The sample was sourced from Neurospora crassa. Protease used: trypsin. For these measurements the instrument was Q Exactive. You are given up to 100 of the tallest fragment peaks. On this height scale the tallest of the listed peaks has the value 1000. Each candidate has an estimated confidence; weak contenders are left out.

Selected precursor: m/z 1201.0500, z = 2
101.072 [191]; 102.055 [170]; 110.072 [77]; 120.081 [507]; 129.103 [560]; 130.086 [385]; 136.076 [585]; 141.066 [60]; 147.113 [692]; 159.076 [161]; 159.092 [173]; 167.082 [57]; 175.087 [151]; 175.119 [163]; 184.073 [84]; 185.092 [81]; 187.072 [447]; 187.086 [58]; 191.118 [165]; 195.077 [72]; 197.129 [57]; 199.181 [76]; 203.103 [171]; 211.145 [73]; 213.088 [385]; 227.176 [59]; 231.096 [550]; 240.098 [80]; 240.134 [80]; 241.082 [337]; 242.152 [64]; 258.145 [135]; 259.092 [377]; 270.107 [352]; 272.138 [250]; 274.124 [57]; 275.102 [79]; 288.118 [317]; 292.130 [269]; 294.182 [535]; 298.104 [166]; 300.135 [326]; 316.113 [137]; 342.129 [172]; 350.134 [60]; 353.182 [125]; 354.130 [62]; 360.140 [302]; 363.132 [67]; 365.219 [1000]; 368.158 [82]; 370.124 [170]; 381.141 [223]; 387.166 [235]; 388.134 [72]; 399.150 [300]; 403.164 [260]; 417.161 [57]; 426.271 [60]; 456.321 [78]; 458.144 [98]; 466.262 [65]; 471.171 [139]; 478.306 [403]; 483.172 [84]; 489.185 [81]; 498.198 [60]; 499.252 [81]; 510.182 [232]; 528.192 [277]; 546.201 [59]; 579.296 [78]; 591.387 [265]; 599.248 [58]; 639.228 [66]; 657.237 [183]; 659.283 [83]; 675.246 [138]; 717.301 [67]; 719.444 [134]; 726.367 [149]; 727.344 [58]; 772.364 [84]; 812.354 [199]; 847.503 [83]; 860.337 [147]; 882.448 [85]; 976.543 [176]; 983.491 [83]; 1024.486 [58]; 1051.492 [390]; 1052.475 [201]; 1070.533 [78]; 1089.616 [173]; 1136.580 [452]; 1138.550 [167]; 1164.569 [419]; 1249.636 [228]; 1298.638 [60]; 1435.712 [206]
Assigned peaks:
147.113  y1 +K
294.182  y2 +F
365.219  y3 +A
478.306  y4 +I
591.387  y5 +L
719.444  y6 +Q
847.503  y7 +Q
976.543  y8 +E
1089.616  y9 +L
1249.636  y10 +C[Carbamidomethyl]
1435.712  y11 +W
187.072  b2 +GE
288.118  b3 +T
417.161  b4 +E
546.201  b5 +E
675.246  b6 +E
129.103  y1-H2O
130.086  y1-NH3
270.107  b3-H2O
399.150  b4-H2O
528.192  b5-H2O
657.237  b6-H2O
159.076  a2
199.181  int(LI-CO)
203.103  int(ET-CO)
213.088  int(ET-H2O)
227.176  int(LI)
231.096  int(ET)
241.082  int(EE-H2O)
242.152  int(QL)
259.092  int(EE)
274.124  int(C[Carbamidomethyl]L)
292.130  int(YQ)
342.129  int(ETE-H2O)
360.140  int(ETE)
370.124  int(EEE-H2O)
388.134  int(EEE)
403.164  int(C[Carbamidomethyl]LE)
426.271  int(QLIA)
489.185  int(ETEE)
499.252  int(LEQQ)
101.072  imm Q
102.055  imm E
120.081  imm F
136.076  imm Y
159.092  imm W
Potential peptides:
  GETEEEYQWC[Carbamidomethyl]LEQQLIAFK (prob. 99%)
Precursor mass error: -3.7 ppm
Bonds covered: 16 of 18
From protein: Adenosylhomocysteinase (cys-18, V5INR2)
Protein positions: 105-123
Precursor neutral mass: 2400.085 Da
Residues whose order the peaks leave open: G1-E2, Y7-Q8